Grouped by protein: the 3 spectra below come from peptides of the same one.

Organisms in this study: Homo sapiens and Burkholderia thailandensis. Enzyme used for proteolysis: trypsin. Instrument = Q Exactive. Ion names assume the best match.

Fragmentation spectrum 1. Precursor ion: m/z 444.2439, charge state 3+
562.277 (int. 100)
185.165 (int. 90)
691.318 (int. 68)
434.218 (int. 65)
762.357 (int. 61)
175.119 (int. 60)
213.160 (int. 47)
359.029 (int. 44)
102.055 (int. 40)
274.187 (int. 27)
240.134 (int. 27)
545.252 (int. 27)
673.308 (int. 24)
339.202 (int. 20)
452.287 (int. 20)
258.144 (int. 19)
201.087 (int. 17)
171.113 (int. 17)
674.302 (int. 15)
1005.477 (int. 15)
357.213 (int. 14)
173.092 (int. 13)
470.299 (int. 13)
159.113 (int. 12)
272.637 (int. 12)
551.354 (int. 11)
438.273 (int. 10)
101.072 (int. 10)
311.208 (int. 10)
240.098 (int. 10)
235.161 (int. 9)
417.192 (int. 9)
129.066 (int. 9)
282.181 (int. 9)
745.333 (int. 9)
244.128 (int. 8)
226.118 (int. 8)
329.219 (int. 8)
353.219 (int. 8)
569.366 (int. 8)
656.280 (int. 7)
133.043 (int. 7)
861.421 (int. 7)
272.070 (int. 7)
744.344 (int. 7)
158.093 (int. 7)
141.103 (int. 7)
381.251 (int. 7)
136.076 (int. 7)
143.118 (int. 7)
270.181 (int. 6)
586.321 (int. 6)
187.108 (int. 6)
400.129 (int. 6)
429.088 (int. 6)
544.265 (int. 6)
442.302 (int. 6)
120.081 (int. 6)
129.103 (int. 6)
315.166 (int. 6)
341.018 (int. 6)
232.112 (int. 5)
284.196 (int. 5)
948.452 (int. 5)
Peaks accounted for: y1 +R at 175.119; y2 +V at 274.187; y3 +C(+57.02) at 434.218; y4 +Q at 562.277; y5 +E at 691.318; y6 +A at 762.357; y7 +V at 861.421; y8 +S at 948.452; y9 +G at 1005.477; b2 +LV at 213.160; b5 +LGS at 470.299; b6 +V at 569.366; y1-17 at 158.093; y3-17 at 417.192; y4-18 at 544.265; y4-17 at 545.252; y5-18 at 673.308; y6-18 at 744.344; y6-17 at 745.333; b5-18 at 452.287; b6-18 at 551.354; a2 at 185.165; a5 at 442.302; int. LG-28 at 143.118; int. SV-28 at 159.113; int. LG at 171.113; int. AE-28 at 173.092; int. SV at 187.108; int. AE at 201.087; int. GSV-18 at 226.118; int. LGS-18 at 240.134; int. GSV at 244.128; int. LGS at 258.144; int. VLG at 270.181; int. GSVA at 315.166; int. VLGS at 357.213; imm. Q at 101.072; imm. E at 102.055; imm. C(cam) at 133.043
Matches: {"LVLGSVAEQC(+57.02)VR": "confident"}

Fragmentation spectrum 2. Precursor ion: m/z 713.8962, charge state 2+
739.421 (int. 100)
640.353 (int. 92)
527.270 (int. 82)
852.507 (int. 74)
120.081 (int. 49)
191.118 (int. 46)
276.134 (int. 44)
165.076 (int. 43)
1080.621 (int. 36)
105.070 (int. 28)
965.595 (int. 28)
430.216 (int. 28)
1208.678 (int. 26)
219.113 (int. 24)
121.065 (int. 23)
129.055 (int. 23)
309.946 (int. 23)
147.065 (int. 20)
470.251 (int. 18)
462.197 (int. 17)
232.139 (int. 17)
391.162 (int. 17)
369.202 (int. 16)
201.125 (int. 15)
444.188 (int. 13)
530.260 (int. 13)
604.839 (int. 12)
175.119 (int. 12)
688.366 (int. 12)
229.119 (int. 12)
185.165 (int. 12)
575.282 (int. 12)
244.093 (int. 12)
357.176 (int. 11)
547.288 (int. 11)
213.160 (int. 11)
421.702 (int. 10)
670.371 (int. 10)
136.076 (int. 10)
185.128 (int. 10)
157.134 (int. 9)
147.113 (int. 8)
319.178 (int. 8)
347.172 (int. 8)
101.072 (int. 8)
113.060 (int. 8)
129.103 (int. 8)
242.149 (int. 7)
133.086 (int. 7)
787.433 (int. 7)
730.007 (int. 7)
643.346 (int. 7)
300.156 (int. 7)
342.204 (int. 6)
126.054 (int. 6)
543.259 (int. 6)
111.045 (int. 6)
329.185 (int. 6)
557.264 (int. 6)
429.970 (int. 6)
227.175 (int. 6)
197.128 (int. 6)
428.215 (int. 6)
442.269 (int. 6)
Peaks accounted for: y1 +R at 175.119; y2 +G at 232.139; y3 +H at 369.202; y4 +T at 470.251; y5 +G at 527.270; y6 +L at 640.353; y7 +V at 739.421; y8 +L at 852.507; y9 +L at 965.595; y10 +D at 1080.621; y12 +GA at 1208.678; y12^2 at 604.839; b2 +AF at 219.113; b3 +G at 276.134; b4 +A at 347.172; b5 +D at 462.197; b6 +L at 575.282; b7 +L at 688.366; b8 +V at 787.433; b5-18 at 444.188; b6-18 at 557.264; a2 at 191.118; a4 at 319.178; a6 at 547.288; int. LV-28 at 185.165; int. DL-28 at 201.125; int. LV at 213.160; int. LL at 227.175; int. DL at 229.119; int. GAD at 244.093; int. ADL at 300.156; int. DLL at 342.204; int. GADL at 357.176; int. FGAD at 391.162; imm. F at 120.081
Matches: {"AFGADLLVLGTHGR": "confident"}

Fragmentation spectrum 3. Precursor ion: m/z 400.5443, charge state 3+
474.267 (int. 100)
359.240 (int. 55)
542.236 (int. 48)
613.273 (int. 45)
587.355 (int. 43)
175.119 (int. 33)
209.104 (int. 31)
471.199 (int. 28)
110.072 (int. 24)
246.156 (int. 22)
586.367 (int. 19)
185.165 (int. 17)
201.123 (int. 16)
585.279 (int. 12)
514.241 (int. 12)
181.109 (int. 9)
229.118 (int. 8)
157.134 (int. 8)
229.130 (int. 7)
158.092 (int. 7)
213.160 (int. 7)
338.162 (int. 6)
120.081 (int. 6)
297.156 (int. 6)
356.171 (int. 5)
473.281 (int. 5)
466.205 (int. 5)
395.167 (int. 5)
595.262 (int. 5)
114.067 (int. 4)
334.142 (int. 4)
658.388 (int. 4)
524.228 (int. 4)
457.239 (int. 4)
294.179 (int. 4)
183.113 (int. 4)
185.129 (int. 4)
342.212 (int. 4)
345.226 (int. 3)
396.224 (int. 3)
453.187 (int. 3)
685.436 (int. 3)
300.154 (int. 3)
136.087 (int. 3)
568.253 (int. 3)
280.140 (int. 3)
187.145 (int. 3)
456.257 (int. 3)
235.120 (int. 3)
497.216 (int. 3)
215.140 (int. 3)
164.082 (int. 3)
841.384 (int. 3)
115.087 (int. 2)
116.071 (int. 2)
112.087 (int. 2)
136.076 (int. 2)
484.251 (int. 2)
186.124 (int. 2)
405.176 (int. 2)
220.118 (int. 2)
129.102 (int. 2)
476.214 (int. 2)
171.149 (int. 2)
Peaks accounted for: y1 +R at 175.119; y2 +A at 246.156; y3 +I at 359.240; y4 +D at 474.267; y5 +L at 587.355; y5^2 at 294.179; y6 +A at 658.388; b2 +HA at 209.104; b3 +F at 356.171; b4 +D at 471.199; b5 +A at 542.236; b6 +A at 613.273; b8 +LD at 841.384; y1-17 at 158.092; y2-17 at 229.130; y3-17 at 342.212; y4-18 at 456.257; y4-17 at 457.239; b3-18 at 338.162; b4-18 at 453.187; b5-18 at 524.228; b6-18 at 595.262; a2 at 181.109; a5 at 514.241; a6 at 585.279; int. AL-28 at 157.134; int. AL at 185.129; int. LD-28 at 201.123; int. LD at 229.118; int. ALD at 300.154; int. AFD at 334.142; int. AFDA at 405.176; imm. H at 110.072; imm. R-17 at 112.087; imm. F at 120.081
Matches: {"HAFDAALDIAR": "confident"}

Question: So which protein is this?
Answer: Universal stress family protein (C7S16_5679, A0AAW9CQP1, Burkholderia thailandensis).

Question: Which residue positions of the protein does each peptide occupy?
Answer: HAFDAALDIAR (17-27), AFGADLLVLGTHGR (105-118), LVLGSVAEQCVR (124-135).

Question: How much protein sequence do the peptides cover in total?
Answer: The coverage comes to 37 of 155 residues, or 24%.